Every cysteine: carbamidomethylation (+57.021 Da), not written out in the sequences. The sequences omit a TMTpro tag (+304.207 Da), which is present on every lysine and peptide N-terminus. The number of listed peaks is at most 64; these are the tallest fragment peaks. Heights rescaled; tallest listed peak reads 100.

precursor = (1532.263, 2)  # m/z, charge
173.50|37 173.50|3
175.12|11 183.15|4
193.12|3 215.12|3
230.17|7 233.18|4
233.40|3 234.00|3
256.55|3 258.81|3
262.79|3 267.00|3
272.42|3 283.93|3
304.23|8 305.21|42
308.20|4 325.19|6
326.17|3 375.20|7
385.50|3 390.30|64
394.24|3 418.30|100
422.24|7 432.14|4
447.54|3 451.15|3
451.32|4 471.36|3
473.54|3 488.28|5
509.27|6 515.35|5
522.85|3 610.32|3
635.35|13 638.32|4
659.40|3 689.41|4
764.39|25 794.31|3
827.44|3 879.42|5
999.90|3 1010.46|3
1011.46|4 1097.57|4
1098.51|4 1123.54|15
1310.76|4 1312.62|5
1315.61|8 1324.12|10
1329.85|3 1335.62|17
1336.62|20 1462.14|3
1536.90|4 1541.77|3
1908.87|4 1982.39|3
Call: LPPLNSETGGSSANVPDLMDEFIAER (confidence 0.90)
PTMs: only the fixed ones
Molecular formula: C126[13C]7H212N32[15N]2O46S
Share of listed intensity explained: 64%
Bonds covered: 11 of 25
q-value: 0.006
Order taken from the database: P3-V15, P16-D17, A24-E25
Annotated peaks: y1 at 175.12, whole tag at 305.21, int. PPL at 308.20, int. PLN at 325.19, int. PDL at 326.17, y3 at 375.20, a1 at 390.30, b1 at 418.30, int. PPLN at 422.24, y4 at 488.28, int. PPLNS at 509.27, b2 at 515.35, y5 at 635.35, int. PPLNSE at 638.32, y6 at 764.39, y7 at 879.42, y8 at 1010.46, y9 at 1123.54, y11 at 1335.62, y11 iso1 at 1336.62

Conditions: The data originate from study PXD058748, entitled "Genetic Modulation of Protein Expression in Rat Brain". organism=Rattus norvegicus. Conditions of this sample: material: whole brain. Digestion of the proteins employed trypsin. Mass spectrometer Orbitrap Fusion, fragmentation HCD.